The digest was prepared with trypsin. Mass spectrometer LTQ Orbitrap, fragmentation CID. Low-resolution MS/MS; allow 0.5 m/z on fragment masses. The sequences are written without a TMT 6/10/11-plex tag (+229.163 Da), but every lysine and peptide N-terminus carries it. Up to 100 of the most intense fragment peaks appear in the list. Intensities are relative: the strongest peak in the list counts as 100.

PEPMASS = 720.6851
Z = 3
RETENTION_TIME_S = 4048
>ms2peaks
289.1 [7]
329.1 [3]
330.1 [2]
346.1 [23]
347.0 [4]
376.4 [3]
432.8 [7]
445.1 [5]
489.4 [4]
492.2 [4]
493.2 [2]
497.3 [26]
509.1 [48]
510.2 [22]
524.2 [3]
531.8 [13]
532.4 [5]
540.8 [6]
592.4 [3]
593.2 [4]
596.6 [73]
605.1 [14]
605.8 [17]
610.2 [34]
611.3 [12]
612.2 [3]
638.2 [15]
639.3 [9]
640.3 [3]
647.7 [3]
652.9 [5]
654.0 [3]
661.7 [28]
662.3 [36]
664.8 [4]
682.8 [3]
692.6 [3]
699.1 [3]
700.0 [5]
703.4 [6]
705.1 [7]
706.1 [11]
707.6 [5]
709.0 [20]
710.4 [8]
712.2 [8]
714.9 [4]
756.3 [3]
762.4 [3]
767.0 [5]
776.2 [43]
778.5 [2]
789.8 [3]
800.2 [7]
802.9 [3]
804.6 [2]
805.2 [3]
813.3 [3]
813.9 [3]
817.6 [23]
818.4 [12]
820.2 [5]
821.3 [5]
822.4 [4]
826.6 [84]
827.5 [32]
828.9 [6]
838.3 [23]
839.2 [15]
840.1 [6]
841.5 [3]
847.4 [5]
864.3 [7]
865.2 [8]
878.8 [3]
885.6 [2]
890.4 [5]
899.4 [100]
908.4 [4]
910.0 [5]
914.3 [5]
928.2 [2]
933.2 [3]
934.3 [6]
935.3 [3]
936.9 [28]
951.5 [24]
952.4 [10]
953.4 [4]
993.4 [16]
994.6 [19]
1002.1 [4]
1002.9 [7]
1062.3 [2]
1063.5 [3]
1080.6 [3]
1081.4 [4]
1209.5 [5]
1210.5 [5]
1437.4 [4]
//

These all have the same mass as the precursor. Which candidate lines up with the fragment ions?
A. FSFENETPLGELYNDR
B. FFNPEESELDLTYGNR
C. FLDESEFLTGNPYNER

Answer B: FFNPEESELDLTYGNR. How many b and y ions does each candidate match? 3 for A, 14 for B and 7 for C.

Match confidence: confident, 99%
Fragment assignments:
- 899.4: b13-H2O^2+
- 826.6: b12^2+
- 509.1: y4
- 776.2: b11^2+
- 610.2: y5
- 936.9: b14^2+
- 661.7: b9^2+
- 497.3: b6^2+
- 951.5: y8
- 838.3: y7
- 817.6: b12-H2O^2+
- 346.1: y3
- 510.2: y4 13C
- 993.4: b6
- 638.2: b3
- 839.2: y7 13C
- 605.1: b8^2+
- 611.3: y5 13C
- 952.4: y8 13C
- 864.3: b5
- 289.1: y2
- 821.3: y7-NH3
- 1209.5: b8
- 1210.5: b8 13C
- 524.2: b2